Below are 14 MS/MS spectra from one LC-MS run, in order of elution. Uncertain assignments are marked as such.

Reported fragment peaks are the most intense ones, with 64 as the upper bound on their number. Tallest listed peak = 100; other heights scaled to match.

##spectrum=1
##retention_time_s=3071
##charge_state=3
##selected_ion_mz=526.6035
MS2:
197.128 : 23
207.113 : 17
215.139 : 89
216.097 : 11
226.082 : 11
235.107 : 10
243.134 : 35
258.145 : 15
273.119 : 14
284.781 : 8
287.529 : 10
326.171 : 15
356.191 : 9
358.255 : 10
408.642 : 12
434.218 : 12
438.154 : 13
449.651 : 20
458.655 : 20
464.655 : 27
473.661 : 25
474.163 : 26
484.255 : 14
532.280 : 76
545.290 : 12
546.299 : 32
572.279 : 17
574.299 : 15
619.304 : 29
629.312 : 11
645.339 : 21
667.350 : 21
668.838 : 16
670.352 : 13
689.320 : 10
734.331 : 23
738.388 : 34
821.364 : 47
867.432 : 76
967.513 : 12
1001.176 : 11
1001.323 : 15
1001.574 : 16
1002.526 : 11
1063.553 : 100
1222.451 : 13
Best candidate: LENGTPVEASKNYR [fairly confident]
Formula: C67H108N20O24 | Species: Chlorobaculum tepidum | Neutral mass: 1576.789 Da
Peaks accounted for: 667.350 is y_5, 738.388 is y_6, 867.432 is y_7, 434.218 is y_7²⁺, 1063.553 is y_9, 532.280 is y_9²⁺, 243.134 is b_2, 215.139 is a_2, 197.128 is internal PV, 273.119 is internal NGT, 326.171 is internal PVE

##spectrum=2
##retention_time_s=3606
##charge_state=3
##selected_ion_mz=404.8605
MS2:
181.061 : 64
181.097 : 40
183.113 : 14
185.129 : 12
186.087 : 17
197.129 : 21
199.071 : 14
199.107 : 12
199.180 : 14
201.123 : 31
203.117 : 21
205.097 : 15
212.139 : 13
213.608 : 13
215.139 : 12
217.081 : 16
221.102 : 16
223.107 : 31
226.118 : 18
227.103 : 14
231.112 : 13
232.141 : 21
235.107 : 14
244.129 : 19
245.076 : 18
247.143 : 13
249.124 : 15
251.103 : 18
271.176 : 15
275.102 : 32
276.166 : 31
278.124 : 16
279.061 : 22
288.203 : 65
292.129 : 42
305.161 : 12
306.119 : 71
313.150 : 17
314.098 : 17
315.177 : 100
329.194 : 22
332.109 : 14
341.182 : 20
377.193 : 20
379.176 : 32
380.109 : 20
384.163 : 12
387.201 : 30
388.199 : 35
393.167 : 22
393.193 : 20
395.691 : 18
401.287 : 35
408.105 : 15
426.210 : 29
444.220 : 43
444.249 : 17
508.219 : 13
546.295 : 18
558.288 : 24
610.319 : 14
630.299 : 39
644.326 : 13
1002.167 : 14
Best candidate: SLKDNFEGM[Oxidation]R [fairly confident]
Formula: C50H81N15O18S | Species: Chlorobaculum tepidum | Neutral mass: 1211.560 Da
Peaks accounted for: 379.176 is y_3, 508.219 is y_4, 201.123 is b_2, 444.249 is b_4, 558.288 is b_5, 315.177 is y_3-CH4SO, 444.220 is y_4-CH4SO, 183.113 is b_2-H2O

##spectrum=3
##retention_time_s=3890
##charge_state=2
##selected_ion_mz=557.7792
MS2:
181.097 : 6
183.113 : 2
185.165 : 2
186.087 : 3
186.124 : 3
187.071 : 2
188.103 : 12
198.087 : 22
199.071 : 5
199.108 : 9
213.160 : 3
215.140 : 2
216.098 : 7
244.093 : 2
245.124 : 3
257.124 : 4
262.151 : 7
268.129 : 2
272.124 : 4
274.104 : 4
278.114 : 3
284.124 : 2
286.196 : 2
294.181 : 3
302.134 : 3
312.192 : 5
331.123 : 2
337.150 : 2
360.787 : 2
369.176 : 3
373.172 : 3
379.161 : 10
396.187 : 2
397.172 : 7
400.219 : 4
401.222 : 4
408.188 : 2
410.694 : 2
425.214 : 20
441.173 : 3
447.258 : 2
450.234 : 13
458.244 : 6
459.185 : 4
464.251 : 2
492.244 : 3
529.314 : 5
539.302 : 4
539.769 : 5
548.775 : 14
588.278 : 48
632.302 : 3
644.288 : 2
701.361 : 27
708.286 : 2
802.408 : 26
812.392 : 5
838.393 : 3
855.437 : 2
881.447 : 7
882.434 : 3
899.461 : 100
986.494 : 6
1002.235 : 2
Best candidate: QSPTLYYSR [confident]
Formula: C50H75N13O16 | Species: Chlorobaculum tepidum | Neutral mass: 1113.544 Da
Peaks accounted for: 262.151 is y_2, 425.214 is y_3, 588.278 is y_4, 701.361 is y_5, 802.408 is y_6, 899.461 is y_7, 450.234 is y_7²⁺, 986.494 is y_8, 216.098 is b_2, 245.124 is y_2-NH3, 408.188 is y_3-NH3, 881.447 is y_7-H2O, 882.434 is y_7-NH3, 198.087 is b_2-H2O, 199.071 is b_2-NH3, 396.187 is b_4-H2O, 397.172 is b_4-NH3, 188.103 is a_2, 548.775 is precursor-H2O²⁺, 181.097 is internal PT-H2O, 199.108 is internal PT, 215.140 is internal TL, 294.181 is internal PTL-H2O, 312.192 is internal PTL

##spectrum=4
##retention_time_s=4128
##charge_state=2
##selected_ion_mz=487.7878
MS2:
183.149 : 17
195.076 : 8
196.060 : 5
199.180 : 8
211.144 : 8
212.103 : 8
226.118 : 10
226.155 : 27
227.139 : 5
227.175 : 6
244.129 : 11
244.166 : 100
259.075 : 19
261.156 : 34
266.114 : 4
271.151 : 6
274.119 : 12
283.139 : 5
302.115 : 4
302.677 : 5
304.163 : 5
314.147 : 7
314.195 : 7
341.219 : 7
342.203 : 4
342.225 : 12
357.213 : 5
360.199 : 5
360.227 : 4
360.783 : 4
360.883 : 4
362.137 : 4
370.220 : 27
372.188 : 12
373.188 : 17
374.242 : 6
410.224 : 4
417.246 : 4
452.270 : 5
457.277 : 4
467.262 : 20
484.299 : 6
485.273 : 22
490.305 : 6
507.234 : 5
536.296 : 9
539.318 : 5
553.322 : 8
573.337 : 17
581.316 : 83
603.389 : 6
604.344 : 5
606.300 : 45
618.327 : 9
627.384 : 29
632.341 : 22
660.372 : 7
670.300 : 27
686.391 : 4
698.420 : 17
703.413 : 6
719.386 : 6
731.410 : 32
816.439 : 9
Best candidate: AGDKIFVPK [confident]
Formula: C46H75N11O12 | Species: Chlorobaculum tepidum | Neutral mass: 973.561 Da
Peaks accounted for: 244.166 is y_2, 490.305 is y_4, 603.389 is y_5, 452.270 is y_8²⁺, 372.188 is b_4, 485.273 is b_5, 632.341 is b_6, 731.410 is b_7, 226.155 is y_2-H2O, 227.139 is y_2-NH3, 467.262 is b_5-H2O, 457.277 is a_5, 604.344 is a_6, 703.413 is a_7, 357.213 is internal DKI, 360.227 is internal IFV
Looks chimeric with: RNVPNPIYM[Oxidation]QGR (3+, m/z 487.58): 271.151 is b_2, 360.199 is y_3, 370.220 is b_3, 507.234 is y_4, 581.316 is b_5, 670.300 is y_5

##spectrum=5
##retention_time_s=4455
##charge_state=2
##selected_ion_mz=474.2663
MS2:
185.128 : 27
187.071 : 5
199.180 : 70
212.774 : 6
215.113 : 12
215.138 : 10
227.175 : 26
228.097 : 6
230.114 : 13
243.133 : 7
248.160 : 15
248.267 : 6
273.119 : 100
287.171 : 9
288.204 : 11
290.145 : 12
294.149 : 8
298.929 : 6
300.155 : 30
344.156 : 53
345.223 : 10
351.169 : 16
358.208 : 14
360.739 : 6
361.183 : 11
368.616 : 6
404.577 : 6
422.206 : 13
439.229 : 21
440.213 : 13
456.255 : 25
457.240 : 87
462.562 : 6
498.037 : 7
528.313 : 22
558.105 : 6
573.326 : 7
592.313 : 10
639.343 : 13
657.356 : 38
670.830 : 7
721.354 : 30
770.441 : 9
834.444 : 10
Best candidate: ILEGIAGM[Oxidation]K [confident]
Formula: C41H74N10O13S | Species: Chlorobaculum tepidum | Neutral mass: 946.518 Da
Peaks accounted for: 294.149 is y_2, 351.169 is y_3, 422.206 is y_4, 592.313 is y_6, 721.354 is y_7, 361.183 is y_7²⁺, 834.444 is y_8, 227.175 is b_2, 287.171 is y_3-CH4SO, 358.208 is y_4-CH4SO, 528.313 is y_6-CH4SO, 657.356 is y_7-CH4SO, 770.441 is y_8-CH4SO, 199.180 is a_2, 300.155 is internal LEG

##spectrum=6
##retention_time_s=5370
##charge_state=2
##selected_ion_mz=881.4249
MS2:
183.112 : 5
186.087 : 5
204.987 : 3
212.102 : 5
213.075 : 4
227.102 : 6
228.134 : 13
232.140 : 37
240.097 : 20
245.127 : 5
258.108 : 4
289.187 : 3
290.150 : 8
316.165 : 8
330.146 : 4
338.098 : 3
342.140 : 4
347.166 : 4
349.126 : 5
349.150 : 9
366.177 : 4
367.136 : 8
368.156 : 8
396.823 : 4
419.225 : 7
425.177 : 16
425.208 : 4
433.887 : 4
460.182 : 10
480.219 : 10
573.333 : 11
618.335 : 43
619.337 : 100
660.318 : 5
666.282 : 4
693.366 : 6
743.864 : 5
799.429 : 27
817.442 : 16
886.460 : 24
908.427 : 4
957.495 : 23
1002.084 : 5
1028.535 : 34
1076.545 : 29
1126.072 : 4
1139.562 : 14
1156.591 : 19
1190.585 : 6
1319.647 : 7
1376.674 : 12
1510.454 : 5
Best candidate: EQQGYQAASPELLDGR [confident]
Formula: C74H116N22O28 | Species: Chlorobaculum tepidum | Neutral mass: 1760.835 Da
Peaks accounted for: 232.140 is y_2, 347.166 is y_3, 573.333 is y_5, 799.429 is y_7, 886.460 is y_8, 957.495 is y_9, 1028.535 is y_10, 1156.591 is y_11, 1319.647 is y_12, 1376.674 is y_13, 258.108 is b_2, 1139.562 is y_11-NH3, 743.864 is y_14-H2O²⁺, 240.097 is b_2-H2O, 368.156 is b_3-H2O, 425.177 is b_4-H2O, 186.087 is internal QG, 227.102 is internal PE, 349.150 is internal QGY

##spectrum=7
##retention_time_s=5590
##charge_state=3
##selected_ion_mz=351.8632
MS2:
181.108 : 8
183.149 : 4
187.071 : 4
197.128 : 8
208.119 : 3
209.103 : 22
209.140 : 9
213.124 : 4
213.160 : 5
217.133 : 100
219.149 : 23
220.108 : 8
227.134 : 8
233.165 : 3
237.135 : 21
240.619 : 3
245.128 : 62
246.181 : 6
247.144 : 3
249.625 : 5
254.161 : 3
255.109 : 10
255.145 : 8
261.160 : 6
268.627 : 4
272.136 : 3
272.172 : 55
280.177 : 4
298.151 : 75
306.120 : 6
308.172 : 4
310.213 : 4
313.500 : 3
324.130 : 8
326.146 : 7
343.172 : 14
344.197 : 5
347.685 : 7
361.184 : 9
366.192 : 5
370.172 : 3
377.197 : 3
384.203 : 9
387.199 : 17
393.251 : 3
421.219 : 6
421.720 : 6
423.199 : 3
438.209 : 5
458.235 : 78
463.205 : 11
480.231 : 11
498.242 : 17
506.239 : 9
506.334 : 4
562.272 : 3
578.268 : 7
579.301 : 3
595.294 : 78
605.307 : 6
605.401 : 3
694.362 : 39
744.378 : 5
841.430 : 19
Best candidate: VIFLENYR [tentative]
Neutral mass: 1052.568 Da
Peaks accounted for: 694.362 is y_5, 347.685 is y_5²⁺, 841.430 is y_6, 421.219 is y_6²⁺, 213.160 is b_2

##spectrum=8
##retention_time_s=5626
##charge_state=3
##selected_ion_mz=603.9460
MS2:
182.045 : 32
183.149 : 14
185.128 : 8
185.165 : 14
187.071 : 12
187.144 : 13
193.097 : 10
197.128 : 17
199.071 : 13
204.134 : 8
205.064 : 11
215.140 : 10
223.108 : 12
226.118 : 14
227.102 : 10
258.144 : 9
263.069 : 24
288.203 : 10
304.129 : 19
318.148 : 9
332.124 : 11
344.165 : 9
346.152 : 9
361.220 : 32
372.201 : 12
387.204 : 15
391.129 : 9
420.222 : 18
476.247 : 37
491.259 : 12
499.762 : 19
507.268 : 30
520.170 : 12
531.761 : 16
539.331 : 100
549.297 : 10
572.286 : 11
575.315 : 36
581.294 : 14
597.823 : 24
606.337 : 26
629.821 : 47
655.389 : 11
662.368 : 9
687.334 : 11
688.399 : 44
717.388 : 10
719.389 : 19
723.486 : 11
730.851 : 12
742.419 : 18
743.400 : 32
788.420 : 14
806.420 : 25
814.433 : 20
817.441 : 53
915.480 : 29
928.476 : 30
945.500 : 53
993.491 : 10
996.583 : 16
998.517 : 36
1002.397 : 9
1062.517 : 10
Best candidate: EGYSDPVM[Oxidation]TAHVFNAR [confident]
Formula: C78H116N22O26S | Species: Chlorobaculum tepidum | Neutral mass: 1808.816 Da
Peaks accounted for: 507.268 is y_4, 606.337 is y_5, 743.400 is y_6, 372.201 is y_6²⁺, 814.433 is y_7, 915.480 is y_8, 1062.517 is y_9, 531.761 is y_9²⁺, 581.294 is y_10²⁺, 629.821 is y_11²⁺, 687.334 is y_12²⁺, 730.851 is y_13²⁺, 187.071 is b_2, 998.517 is y_9-CH4SO, 499.762 is y_9-CH4SO²⁺, 549.297 is y_10-CH4SO²⁺, 572.286 is y_10-H2O²⁺, 597.823 is y_11-CH4SO²⁺, 332.124 is b_3-H2O, 344.165 is internal PVM[Oxidation]
Looks chimeric with: DM[Oxidation]QELVDSVR (2+, m/z 604.28): 263.069 is b_2, 361.220 is y_3, 391.129 is b_3, 476.247 is y_4, 520.170 is b_4, 575.315 is y_5, 688.399 is y_6, 817.441 is y_7, 945.500 is y_8

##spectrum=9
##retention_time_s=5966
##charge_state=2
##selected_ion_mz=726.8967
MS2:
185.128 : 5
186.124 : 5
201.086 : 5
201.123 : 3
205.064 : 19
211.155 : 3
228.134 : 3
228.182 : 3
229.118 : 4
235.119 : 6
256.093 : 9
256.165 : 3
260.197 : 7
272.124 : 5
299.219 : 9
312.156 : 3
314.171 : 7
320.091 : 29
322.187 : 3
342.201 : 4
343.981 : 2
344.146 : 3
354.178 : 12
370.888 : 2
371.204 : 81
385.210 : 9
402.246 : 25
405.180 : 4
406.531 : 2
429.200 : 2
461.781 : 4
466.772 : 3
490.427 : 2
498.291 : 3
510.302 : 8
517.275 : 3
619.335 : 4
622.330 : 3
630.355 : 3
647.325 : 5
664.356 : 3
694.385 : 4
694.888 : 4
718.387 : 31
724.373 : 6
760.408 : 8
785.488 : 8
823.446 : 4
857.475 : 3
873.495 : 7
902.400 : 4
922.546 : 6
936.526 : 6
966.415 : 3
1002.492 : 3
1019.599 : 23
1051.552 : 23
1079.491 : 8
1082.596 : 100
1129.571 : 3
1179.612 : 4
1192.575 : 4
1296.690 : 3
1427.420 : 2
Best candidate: RVDPQQVIDQVR [confident]
Formula: C61H105N21O20 | Species: Chlorobaculum tepidum | Neutral mass: 1451.779 Da
Peaks accounted for: 402.246 is y_3, 517.275 is y_4, 630.355 is y_5, 1082.596 is y_9, 1296.690 is y_11, 371.204 is b_3, 724.373 is b_6, 823.446 is b_7, 936.526 is b_8, 1051.552 is b_9, 1179.612 is b_10, 354.178 is b_3-NH3, 228.182 is a_2, 718.387 is precursor-NH3²⁺, 201.123 is internal ID-CO, 228.134 is internal QV, 229.118 is internal ID, 312.156 is internal VDP

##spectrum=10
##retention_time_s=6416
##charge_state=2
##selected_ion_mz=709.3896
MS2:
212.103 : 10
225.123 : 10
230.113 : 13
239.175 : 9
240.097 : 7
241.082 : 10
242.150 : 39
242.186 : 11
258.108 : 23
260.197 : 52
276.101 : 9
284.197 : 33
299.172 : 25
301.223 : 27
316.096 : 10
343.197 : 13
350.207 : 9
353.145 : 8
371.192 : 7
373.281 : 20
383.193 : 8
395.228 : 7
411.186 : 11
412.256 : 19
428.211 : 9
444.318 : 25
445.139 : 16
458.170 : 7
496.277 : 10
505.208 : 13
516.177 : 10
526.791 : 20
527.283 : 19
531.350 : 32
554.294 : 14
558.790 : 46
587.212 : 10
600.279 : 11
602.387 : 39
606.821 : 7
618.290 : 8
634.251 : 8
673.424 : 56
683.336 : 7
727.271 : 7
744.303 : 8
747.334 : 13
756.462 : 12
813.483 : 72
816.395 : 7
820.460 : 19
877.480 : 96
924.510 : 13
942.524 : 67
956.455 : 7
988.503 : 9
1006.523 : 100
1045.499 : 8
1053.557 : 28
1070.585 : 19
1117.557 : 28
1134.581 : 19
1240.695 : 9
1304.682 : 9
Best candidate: LGLQEGM[Oxidation]AASAIIK [confident]
Formula: C61H108N16O20S | Species: Chlorobaculum tepidum | Neutral mass: 1416.765 Da
Peaks accounted for: 260.197 is y_2, 373.281 is y_3, 444.318 is y_4, 531.350 is y_5, 602.387 is y_6, 673.424 is y_7, 820.460 is y_8, 877.480 is y_9, 1006.523 is y_10, 1134.581 is y_11, 1304.682 is y_13, 284.197 is b_3, 412.256 is b_4, 816.395 is b_8, 1045.499 is b_11, 242.186 is y_2-H2O, 756.462 is y_8-CH4SO, 813.483 is y_9-CH4SO, 942.524 is y_10-CH4SO, 1070.585 is y_11-CH4SO, 1117.557 is y_11-NH3, 558.790 is y_11-H2O²⁺, 1240.695 is y_13-CH4SO, 395.228 is b_4-NH3, 956.455 is b_10-H2O, 212.103 is internal AAS-H2O, 230.113 is internal AAS, 240.097 is internal QE-H2O, 242.150 is internal LQ, 258.108 is internal QE, 276.101 is internal GM[Oxidation]A, 299.172 is internal GLQ, 343.197 is internal ASAI, 371.192 is internal LQE, 428.211 is internal GLQE

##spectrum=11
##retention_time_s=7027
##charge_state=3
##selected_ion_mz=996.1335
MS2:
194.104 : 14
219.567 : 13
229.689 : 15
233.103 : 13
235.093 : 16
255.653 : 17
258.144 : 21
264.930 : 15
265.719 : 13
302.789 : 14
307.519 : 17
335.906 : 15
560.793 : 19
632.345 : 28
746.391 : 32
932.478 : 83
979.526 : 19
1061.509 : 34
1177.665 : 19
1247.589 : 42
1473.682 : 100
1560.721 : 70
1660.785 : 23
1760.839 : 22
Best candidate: VGISSADASSTSYTVSPEWEWNSANGKR [fairly confident]
Formula: C128H192N36O47 | Species: Chlorobaculum tepidum | Neutral mass: 2985.379 Da
Peaks accounted for: 632.345 is y_6, 746.391 is y_7, 932.478 is y_8, 1061.509 is y_9, 1247.589 is y_10, 1473.682 is y_12, 1560.721 is y_13, 1760.839 is y_15, 258.144 is internal GIS

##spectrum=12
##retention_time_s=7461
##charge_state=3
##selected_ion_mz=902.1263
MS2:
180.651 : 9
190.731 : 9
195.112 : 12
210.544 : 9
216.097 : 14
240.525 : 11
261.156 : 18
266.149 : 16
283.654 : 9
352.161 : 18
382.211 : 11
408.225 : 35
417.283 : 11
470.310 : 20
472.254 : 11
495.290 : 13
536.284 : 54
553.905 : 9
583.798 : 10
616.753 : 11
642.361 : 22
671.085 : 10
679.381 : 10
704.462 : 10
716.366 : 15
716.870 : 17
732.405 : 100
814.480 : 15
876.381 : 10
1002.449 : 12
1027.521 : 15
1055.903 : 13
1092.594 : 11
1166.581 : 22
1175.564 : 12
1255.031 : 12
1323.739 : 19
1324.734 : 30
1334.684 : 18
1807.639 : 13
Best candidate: EFLNKPAATSDVPPAPAGFDFDAAKK [tentative]
Neutral mass: 2703.357 Da
Peaks accounted for: 417.283 is y_4, 679.381 is y_6, 1166.581 is y_11, 583.798 is y_11²⁺, 1334.684 is y_13, 716.366 is y_14²⁺, 716.870 is y_14²⁺ iso1

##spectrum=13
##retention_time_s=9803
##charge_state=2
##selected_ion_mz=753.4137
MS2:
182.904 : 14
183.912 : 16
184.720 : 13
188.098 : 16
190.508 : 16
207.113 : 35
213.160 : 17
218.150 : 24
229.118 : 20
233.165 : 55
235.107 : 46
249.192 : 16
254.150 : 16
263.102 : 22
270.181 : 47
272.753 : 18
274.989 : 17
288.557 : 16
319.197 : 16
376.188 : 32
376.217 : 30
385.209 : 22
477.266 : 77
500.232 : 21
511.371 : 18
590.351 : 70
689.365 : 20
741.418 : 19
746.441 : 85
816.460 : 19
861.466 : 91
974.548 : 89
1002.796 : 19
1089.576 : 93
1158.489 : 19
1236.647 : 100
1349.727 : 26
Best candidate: GVIFDLDGVITGTAK [confident]
Formula: C68H112N16O22 | Species: Chlorobaculum tepidum | Neutral mass: 1504.813 Da
Peaks accounted for: 218.150 is y_2, 319.197 is y_3, 376.217 is y_4, 477.266 is y_5, 590.351 is y_6, 746.441 is y_8, 861.466 is y_9, 974.548 is y_10, 1089.576 is y_11, 1236.647 is y_12, 1349.727 is y_13, 270.181 is b_3, 213.160 is internal VI, 229.118 is internal DL, 235.107 is internal FD-CO, 263.102 is internal FD, 376.188 is internal IFD, 385.209 is internal LDGV

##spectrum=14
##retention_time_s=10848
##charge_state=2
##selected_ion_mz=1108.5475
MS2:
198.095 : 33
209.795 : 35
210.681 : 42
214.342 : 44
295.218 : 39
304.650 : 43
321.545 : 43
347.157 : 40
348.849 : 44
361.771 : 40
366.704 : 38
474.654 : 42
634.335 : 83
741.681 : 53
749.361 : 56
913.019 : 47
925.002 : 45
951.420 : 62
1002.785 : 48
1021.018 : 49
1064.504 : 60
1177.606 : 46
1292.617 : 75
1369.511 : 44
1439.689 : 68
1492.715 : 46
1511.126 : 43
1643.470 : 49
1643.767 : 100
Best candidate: LTGSTLGFFDLISDDQSIMR [fairly confident]
Formula: C97H154N24O33S | Species: Chlorobaculum tepidum | Neutral mass: 2215.080 Da
Peaks accounted for: 634.335 is y_5, 749.361 is y_6, 951.420 is y_8, 1064.504 is y_9, 1292.617 is y_11, 1439.689 is y_12, 1643.767 is y_14, 347.157 is internal TGST

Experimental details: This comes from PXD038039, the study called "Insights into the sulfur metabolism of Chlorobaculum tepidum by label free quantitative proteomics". organism=Chlorobaculum tepidum TLS. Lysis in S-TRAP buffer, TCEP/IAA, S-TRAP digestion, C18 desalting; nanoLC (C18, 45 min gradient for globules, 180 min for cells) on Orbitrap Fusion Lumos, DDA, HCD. Recorded for this sample: material: whole cell lysate; time: 40 hours post incubation. Protease: trypsin. Fragmentation: HCD.